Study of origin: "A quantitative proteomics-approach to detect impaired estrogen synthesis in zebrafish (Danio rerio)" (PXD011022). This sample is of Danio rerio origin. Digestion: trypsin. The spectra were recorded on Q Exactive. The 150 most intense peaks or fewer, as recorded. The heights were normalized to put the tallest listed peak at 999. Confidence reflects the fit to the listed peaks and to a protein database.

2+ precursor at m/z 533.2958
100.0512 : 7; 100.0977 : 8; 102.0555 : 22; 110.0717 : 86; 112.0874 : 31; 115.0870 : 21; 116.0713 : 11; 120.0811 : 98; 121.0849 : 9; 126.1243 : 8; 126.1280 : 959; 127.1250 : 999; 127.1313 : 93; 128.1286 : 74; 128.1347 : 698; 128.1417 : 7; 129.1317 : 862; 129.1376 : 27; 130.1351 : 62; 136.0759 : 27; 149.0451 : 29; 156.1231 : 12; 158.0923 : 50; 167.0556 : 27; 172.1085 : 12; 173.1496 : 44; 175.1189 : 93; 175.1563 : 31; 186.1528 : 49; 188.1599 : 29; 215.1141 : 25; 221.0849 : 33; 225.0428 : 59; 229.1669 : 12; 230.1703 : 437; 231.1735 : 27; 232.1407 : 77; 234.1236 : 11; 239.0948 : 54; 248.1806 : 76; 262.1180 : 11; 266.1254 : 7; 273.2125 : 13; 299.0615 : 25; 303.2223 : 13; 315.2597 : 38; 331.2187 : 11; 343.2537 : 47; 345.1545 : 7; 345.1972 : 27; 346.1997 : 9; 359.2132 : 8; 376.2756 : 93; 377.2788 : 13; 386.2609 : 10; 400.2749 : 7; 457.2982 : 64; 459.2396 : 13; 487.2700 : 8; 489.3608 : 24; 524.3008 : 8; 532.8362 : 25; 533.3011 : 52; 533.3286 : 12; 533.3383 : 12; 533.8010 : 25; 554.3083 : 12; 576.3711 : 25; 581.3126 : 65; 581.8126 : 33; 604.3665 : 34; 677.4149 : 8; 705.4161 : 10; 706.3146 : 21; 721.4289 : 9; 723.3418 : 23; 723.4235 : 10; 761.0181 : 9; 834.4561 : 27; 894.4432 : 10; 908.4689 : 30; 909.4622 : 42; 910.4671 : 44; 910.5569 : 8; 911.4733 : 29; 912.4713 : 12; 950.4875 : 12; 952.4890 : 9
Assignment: [+229.1629]-INFTEGR
Match probability: 0.99
PTMs: a TMT 6/10/11-plex tag on the N-terminus
Chemical formula: C44[13C]4H77N12[15N]O14
Theoretical neutral mass: 1064.5817 Da
Mass error: -4.4 ppm
Backbone bonds with an ion: 6 of 6
Stretches of unproven order: none
Peak annotations:
| m/z | ion |
|---|---|
| 102.0555 | imm. E |
| 112.0874 | imm. R-NH3 |
| 120.0811 | imm. F |
| 121.0849 | imm. F iso1 |
| 126.1243 | reporter |
| 126.1280 | reporter |
| 127.1250 | reporter |
| 127.1313 | reporter |
| 128.1286 | reporter |
| 128.1347 | reporter |
| 128.1417 | reporter |
| 129.1317 | reporter |
| 129.1376 | reporter |
| 130.1351 | reporter |
| 158.0923 | y1-NH3 |
| 175.1189 | y1 |
| 215.1141 | y2-NH3 |
| 230.1703 | whole tag |
| 231.1735 | whole tag iso1 |
| 232.1407 | y2 |
| 315.2597 | a1 |
| 343.2537 | b1 |
| 457.2982 | b2 |
| 533.3011 | precursor(2+) |
| 533.8010 | precursor(2+) iso1 |
| 576.3711 | a3 |
| 604.3665 | b3 |
| 677.4149 | a4 |
| 705.4161 | b4 |
| 706.3146 | y6-NH3 |
| 723.3418 | y6 |
| 834.4561 | b5 |